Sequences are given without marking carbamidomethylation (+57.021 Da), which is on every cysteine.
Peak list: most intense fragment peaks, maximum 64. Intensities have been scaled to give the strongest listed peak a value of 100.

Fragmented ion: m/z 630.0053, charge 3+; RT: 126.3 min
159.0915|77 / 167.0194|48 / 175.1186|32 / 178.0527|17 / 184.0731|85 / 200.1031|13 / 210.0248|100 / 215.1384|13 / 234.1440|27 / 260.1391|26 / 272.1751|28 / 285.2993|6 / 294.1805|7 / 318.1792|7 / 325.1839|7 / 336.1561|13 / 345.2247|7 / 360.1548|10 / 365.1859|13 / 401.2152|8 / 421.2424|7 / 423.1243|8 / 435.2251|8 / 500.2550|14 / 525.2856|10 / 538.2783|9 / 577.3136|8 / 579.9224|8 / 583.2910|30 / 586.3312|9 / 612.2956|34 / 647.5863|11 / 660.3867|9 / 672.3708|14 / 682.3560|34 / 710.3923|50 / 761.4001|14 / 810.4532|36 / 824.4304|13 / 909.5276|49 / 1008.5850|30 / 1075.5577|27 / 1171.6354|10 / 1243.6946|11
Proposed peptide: SGTWLTAYVVKVFAMSK
Estimated confidence: 99%
Modifications: none
Calculated mass: 1886.9964 Da
Mass error: -1.3 ppm
Bond coverage: 9 of 16
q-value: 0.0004
Source protein: Complement C3 isoform X1 (LOC106564830, A0A1S3L7F1)
Position in protein: 1064-1080
Species: Salmo salar
Residues the ladder does not order: S1-L5, T6-A7, F13-A14, S16-K17
Peak assignments: W immonium 159.0915; y2 234.1440; internal VFA 318.1792; internal TAY 336.1561; y3 365.1859; internal TWL 401.2152; internal TAYV 435.2251; y5 583.2910; y10²⁺ 586.3312; y12²⁺ 672.3708; y6 682.3560; y7 810.4532; y8 909.5276; y9 1008.5850; y10 1171.6354

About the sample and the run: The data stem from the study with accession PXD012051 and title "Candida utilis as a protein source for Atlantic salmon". The sample was prepared from Salmo salar. The sample: material: blood plasma. Digestion of the proteins employed trypsin. The instrument used was Q Exactive.